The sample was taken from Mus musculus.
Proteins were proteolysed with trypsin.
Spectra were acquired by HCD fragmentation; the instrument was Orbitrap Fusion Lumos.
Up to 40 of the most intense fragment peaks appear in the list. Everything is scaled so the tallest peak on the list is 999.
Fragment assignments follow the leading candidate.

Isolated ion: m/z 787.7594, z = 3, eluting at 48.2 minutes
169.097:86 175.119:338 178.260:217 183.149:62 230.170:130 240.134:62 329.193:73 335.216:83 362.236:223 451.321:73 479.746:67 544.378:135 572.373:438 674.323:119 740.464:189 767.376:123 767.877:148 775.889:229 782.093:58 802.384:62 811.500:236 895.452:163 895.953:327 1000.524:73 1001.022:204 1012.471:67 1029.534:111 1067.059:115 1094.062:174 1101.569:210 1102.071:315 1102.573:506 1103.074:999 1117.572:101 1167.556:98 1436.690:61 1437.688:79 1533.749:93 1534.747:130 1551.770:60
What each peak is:
ion	m/z
y1	175.119
y5	674.323
y6	802.384
y7^2	479.746
y13^2	775.889
y16^2	895.452
y18^2	1000.524
b1	362.236
b3	572.373
b5	740.464
b6	811.500
y9-17	1167.556
y12-17	1436.690
y13-17	1533.749
y13-17^2	767.376
a3	544.378
internal-PA	169.097
internal-PAA	240.134
y13-17^2 13C	767.877
y16^2 13C	895.953
y12-17 13C	1437.688
y13-17 13C	1534.747
Shortlist:
  (+304.21)-GPLPAAPPTAPERQPSWER [90%]
Modifications: a TMTpro tag on the N-terminus | Formula: C100[13C]7H166N28[15N]2O30 | Precursor error: +0.1 ppm | Share of listed intensity explained: 49% | Bonds covered: 8 of 18 | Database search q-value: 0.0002 | From protein: Reticulon-4 (Rtn4, Q99P72) | Precursor neutral mass: 2360.256 Da